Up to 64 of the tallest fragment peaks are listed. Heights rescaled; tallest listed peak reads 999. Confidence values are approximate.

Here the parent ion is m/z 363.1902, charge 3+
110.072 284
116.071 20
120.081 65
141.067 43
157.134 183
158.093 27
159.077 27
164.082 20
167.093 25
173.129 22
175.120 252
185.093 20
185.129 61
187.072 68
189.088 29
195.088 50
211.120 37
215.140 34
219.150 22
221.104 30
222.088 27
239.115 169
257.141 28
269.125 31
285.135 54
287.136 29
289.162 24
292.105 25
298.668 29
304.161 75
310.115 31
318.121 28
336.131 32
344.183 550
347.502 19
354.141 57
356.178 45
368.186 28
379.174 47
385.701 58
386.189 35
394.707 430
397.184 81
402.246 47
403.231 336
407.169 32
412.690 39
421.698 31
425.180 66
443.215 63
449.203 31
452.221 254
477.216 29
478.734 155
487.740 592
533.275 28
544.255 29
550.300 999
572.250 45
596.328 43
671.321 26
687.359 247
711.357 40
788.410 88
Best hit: LADTHFVQ[Deamidated]R (99%)
Modifications: deamidation on Q8
Theoretical neutral mass: 1086.5458 Da
Precursor error: +2.7 ppm
Matched intensity: 83%
Bonds covered: 8 of 8
Organism: Homo sapiens
Precursor neutral mass: 1086.549 Da
Order not shown by the fragments: none
Interpreted peaks: [(110.072, "imm(H)"), (120.081, "imm(F)"), (157.134, "a2"), (158.093, "y1-NH3"), (159.077, "int AD-CO"), (175.120, "y1"), (185.129, "b2"), (187.072, "int AD"), (211.120, "int TH-CO"), (221.104, "int TH-H2O"), (239.115, "int TH"), (257.141, "int HF-CO"), (285.135, "int HF"), (287.136, "y2-NH3"), (304.161, "y2"), (336.131, "int DTH-H2O"), (344.183, "y5++"), (354.141, "int DTH"), (385.701, "y6-H2O++"), (394.707, "y6++"), (403.231, "y3"), (425.180, "int ADTH"), (443.215, "y7-H2O++"), (452.221, "y7++"), (478.734, "y8-H2O++"), (487.740, "y8++"), (533.275, "y4-NH3"), (550.300, "y4"), (687.359, "y5"), (788.410, "y6")]

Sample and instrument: Sampled organism(s): Homo sapiens. The digest was prepared with trypsin. Fragmentation method: HCD.